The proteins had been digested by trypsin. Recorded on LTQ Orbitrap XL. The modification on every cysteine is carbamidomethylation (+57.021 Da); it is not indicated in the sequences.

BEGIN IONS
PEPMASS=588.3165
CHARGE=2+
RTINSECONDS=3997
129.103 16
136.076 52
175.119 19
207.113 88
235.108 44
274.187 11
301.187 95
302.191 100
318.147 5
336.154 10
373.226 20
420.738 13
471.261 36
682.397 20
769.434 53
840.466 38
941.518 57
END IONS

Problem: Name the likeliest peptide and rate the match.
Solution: AYTASGHLLSR
Match confidence: fairly confident

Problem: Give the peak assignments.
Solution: [(175.119, "y1+"), (682.397, "y6+"), (769.434, "y7+"), (840.466, "y8+"), (420.738, "y8++"), (941.518, "y9+"), (471.261, "y9++"), (235.108, "b2+"), (336.154, "b3+"), (318.147, "b3-H2O+"), (207.113, "a2+"), (136.076, "Imm-Y")]

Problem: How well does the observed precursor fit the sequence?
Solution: The expected m/z is 588.3120, making the error +7.6 ppm.

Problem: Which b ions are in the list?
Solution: b2 and b3.

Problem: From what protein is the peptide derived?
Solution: 5-oxoprolinase subunit A 2 (pxpA2, Q88E89), residues 182 to 192.

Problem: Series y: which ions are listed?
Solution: y1, y6, y7, y8 and y9.